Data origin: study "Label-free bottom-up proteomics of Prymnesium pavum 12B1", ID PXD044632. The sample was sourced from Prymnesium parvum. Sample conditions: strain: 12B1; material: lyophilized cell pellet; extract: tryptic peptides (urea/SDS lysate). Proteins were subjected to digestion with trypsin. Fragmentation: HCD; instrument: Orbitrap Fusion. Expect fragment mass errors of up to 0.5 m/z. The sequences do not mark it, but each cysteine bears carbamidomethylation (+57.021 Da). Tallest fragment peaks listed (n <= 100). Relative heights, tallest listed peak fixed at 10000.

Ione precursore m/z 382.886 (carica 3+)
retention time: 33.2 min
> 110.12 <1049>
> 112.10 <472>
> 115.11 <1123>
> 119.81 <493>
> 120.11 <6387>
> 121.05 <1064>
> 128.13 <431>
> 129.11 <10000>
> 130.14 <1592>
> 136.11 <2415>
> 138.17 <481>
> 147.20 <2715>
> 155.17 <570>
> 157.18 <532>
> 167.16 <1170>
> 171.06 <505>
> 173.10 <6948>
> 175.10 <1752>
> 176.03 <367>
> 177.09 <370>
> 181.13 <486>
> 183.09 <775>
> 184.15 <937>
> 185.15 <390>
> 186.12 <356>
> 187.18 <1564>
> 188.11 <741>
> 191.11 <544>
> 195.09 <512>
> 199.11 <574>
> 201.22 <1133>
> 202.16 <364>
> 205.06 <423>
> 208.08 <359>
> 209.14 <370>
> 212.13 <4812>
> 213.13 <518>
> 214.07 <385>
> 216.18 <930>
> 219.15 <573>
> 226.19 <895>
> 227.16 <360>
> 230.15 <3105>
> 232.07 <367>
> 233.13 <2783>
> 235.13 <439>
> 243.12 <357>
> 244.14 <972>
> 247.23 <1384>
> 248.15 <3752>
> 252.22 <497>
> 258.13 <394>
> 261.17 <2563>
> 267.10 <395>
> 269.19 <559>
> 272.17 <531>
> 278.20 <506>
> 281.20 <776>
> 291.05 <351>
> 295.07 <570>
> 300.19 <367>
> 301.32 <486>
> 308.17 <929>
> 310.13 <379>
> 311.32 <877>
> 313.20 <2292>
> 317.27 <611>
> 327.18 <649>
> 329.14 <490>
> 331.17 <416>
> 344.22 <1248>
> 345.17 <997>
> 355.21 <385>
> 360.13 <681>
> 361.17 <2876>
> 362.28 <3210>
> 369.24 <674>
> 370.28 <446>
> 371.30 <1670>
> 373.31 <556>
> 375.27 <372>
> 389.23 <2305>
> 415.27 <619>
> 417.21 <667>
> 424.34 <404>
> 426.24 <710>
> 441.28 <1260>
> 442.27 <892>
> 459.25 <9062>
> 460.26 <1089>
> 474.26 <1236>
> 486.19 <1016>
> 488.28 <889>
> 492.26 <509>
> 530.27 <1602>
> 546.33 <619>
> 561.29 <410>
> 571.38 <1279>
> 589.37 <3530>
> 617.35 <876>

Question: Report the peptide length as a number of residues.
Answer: 10 residues.

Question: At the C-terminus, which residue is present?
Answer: The residue is lysine (K).

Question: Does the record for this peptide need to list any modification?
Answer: No, none.

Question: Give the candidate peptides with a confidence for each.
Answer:
1. SLKPYVPNTK, 99%

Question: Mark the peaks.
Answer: y1-H2O 129.11; imm. Y 136.11; y1 147.20; a2 173.10; b2 201.22; y4++ or y2-H2O 230.15; y2 248.15; y3-H2O 344.22; y6++ 361.17; y3 362.28; b4 426.24; y4-H2O or b8-H2O++ 441.28; y4 459.25; y4 13C 460.26; y8++ 474.26; y9++ 530.27; b5-H2O 571.38; b5 589.37